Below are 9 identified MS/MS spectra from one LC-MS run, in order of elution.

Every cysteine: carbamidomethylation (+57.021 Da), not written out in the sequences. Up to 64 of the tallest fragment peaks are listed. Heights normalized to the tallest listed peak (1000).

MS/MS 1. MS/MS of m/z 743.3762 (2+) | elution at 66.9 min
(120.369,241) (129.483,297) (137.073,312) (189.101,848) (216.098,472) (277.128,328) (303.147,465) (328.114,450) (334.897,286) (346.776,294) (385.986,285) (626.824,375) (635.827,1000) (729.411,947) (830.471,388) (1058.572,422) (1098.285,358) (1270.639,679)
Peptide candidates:
1. TNPDDLTPEEVKK (prob. 0.90)
Mods: none | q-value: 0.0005
What each peak is:
y(6): 729.411
y(9): 1058.572
y(11): 1270.639
y(11)++: 635.827
b(2): 216.098
y(11)-H2O++: 626.824
internal PDD: 328.114

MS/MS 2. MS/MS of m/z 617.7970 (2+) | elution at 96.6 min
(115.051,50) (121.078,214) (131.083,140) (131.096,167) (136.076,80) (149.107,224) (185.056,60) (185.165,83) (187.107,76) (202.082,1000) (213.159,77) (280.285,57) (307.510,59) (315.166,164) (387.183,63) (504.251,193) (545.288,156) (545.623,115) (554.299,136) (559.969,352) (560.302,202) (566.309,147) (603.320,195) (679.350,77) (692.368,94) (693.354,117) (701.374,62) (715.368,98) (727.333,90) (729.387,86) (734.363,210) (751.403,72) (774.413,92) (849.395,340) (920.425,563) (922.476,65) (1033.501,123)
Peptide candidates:
1. SNIADMVNTGGR (prob. 0.99)
Mods: none | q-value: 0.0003
What each peak is:
y(5): 504.251
y(6): 603.320
y(7): 734.363
y(8): 849.395
y(9): 920.425
y(10): 1033.501
b(2): 202.082
b(3): 315.166
b(2)-NH3: 185.056
internal GG: 115.051

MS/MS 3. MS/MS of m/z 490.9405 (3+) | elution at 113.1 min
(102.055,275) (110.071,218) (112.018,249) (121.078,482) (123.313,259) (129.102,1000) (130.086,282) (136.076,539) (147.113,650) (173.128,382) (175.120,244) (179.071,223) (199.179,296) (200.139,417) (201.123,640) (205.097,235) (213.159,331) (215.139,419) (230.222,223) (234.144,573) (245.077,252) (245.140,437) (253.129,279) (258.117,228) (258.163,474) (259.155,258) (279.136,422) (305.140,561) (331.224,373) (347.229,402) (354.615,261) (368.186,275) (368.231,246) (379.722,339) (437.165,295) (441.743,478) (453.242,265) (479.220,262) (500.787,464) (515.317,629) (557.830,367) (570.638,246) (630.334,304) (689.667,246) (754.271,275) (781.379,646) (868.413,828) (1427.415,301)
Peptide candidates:
1. EDLLLEKDPALSK (prob. 0.99)
Mods: none | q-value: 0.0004
What each peak is:
y(1): 147.113
y(2): 234.144
y(3): 347.229
y(5): 515.317
y(5)++: 258.163
y(7)++: 379.722
y(9)++: 500.787
b(2): 245.077
y(1)-H2O: 129.102
y(1)-NH3: 130.086
y(4)-NH3++: 201.123
a(1): 102.055

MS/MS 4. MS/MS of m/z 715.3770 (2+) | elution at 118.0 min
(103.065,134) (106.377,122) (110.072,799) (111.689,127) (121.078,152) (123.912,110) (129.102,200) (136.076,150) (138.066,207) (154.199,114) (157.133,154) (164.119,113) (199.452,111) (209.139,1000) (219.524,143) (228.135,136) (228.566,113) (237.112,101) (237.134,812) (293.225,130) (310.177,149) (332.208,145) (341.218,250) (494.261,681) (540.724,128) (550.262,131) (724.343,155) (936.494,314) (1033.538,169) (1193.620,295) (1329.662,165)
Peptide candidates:
1. HVIQDMLVPSYK (prob. 0.90)
Mods: none | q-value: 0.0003
What each peak is:
y(2): 310.177
y(4): 494.261
y(10): 1193.620
b(2): 237.134
b(6): 724.343
b(8): 936.494
b(9): 1033.538
y(1)-H2O: 129.102
b(3)-H2O: 332.208
a(2): 209.139
internal VIQ: 341.218
immonium H: 110.072
immonium Y: 136.076

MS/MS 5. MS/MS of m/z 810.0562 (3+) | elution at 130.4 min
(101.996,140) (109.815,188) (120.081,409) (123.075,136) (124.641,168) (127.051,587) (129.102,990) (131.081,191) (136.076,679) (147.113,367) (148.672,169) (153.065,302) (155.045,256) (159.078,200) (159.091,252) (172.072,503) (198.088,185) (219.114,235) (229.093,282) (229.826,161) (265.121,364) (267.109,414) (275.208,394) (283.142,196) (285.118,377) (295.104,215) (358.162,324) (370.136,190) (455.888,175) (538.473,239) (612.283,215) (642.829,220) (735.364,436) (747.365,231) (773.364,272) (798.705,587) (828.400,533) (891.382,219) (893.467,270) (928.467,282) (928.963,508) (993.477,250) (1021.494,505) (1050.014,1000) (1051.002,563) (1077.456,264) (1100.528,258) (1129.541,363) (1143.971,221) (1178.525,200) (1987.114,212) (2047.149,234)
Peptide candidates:
1. GNGTGGESIWGEKFDDENFIKK (prob. 0.90)
Mods: none | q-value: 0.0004
What each peak is:
y(1): 147.113
y(2): 275.208
y(7): 893.467
y(12)++: 735.364
y(13)++: 828.400
y(15)++: 928.467
y(17)++: 1021.494
y(18)++: 1050.014
y(19)++: 1100.528
b(2): 172.072
b(3): 229.093
b(20)++: 1077.456
y(1)-H2O: 129.102
b(2)-NH3: 155.045
b(5)-NH3: 370.136
immonium F: 120.081
immonium W: 159.091
y(15)++ M+1: 928.963

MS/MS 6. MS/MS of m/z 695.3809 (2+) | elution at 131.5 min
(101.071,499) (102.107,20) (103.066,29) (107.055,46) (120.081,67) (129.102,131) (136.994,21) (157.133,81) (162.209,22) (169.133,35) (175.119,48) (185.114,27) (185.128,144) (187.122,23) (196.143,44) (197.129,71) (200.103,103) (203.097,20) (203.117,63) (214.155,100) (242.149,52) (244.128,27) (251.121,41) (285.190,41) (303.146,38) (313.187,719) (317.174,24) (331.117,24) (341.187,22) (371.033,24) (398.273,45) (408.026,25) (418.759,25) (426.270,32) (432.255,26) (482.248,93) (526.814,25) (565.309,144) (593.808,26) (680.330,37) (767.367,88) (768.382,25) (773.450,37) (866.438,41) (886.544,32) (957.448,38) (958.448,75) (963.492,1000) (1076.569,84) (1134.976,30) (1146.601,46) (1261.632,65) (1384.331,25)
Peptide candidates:
1. IAQIPVSDGYLGR with an M+1 precursor (prob. 0.90)
Mods: none
What each peak is:
y(1): 175.119
y(5): 565.309
y(6): 680.330
y(7): 767.367
y(8): 866.438
y(9): 963.492
y(9)++: 482.248
y(10): 1076.569
b(2): 185.128
b(3): 313.187
b(4): 426.270
y(11)-H2O++: 593.808
a(2): 157.133
a(3): 285.190
a(4): 398.273
internal PV-CO: 169.133
internal PV: 197.129
internal AQ: 200.103
internal QI-CO: 214.155
internal QI: 242.149
immonium Q: 101.071

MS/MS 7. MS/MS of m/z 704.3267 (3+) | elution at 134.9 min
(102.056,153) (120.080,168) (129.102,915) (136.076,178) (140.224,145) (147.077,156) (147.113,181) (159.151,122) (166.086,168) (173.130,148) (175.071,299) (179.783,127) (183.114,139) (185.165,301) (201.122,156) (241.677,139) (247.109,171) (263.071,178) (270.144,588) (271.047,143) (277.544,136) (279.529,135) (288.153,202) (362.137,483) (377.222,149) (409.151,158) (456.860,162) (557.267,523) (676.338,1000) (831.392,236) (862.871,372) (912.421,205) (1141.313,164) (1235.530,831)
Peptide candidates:
1. SSIVM[Oxidation]DVKPWDDETDMVK (prob. 0.90)
Mods: oxidation on M5 | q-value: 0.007
What each peak is:
y(1): 147.113
y(3): 377.222
y(10): 1235.530
y(14)++: 862.871
y(15)++: 912.421
b(2): 175.071
b(3): 288.153
y(1)-H2O: 129.102
b(3)-H2O: 270.144
a(2): 147.077
internal VM[Oxidation]D: 362.137
immonium E: 102.056

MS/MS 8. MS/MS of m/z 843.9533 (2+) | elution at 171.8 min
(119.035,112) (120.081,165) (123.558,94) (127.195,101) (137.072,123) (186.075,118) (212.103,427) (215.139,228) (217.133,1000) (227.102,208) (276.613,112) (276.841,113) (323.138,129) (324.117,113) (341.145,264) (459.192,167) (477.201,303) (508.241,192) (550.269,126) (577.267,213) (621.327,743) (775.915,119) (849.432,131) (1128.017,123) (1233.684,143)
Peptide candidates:
1. NPELASLLIDPEFTK (prob. 0.90)
Mods: none | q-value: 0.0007
What each peak is:
y(5): 621.327
y(7): 849.432
y(11): 1233.684
b(2): 212.103
b(3): 341.145
b(3)-H2O: 323.138
b(3)-NH3: 324.117
b(5)-NH3: 508.241
internal PE: 227.102
immonium F: 120.081

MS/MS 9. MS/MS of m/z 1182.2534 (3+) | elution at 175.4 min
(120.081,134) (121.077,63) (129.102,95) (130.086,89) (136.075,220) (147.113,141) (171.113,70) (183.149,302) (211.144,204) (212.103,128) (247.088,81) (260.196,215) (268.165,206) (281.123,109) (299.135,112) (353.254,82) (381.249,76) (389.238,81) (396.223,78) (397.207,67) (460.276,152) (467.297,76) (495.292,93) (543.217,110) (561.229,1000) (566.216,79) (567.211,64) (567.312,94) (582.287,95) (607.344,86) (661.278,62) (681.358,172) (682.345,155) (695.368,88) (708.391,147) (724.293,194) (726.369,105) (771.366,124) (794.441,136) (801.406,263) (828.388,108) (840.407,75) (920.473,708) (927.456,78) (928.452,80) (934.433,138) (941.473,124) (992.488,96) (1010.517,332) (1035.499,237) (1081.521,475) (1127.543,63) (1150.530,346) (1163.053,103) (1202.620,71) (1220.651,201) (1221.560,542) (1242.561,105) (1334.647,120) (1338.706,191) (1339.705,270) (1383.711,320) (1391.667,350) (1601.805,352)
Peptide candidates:
1. VAGGPLGEITDPIYPGGSFDPLGLADDPDTFAELK (prob. 0.99)
Mods: none | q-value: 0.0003
What each peak is:
y(1): 147.113
y(2): 260.196
y(3): 389.238
y(4): 460.276
y(5): 607.344
y(6): 708.391
y(8): 920.473
y(9): 1035.499
y(10): 1150.530
y(11): 1221.560
y(12): 1334.647
y(13): 1391.667
y(15): 1601.805
y(15)++: 801.406
y(21)++: 1081.521
y(22)++: 1163.053
b(2): 171.113
b(6): 495.292
b(8): 681.358
b(9): 794.441
b(11): 1010.517
b(13): 1220.651
b(14): 1383.711
y(1)-H2O: 129.102
y(1)-NH3: 130.086
a(6): 467.297
internal PL-CO: 183.149
internal PL: 211.144
internal GGP: 212.103
internal GPL: 268.165
internal PGGS: 299.135
internal PLGL: 381.249
internal PLGE: 397.207
internal PGGSFD: 561.229
internal PLGLAD: 567.312
internal PDTFAE: 661.278
immonium F: 120.081
immonium Y: 136.075

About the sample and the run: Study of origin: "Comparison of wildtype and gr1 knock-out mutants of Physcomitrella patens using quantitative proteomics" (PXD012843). Sample organism: Physcomitrium patens. The study asks how loss of the plastid/mitochondrial glutathione reductase GR1 affects the moss proteome and redox balance. Wild-type background (redox sensor line) and gr1 knockout protonema were metabolically labelled with 15N and mixed, under low light or after 1 h of high light, with one label swap per light condition. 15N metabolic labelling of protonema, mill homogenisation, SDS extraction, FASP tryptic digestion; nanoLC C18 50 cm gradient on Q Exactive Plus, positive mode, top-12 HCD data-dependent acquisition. Conditions of this sample: material: protonema; treatment: high light; time: 1 h; mixed genotypes: wild type background (plastid roGFP2 sensor line) and gr1 knockout. For digestion, trypsin was used. The fragmentation method was HCD.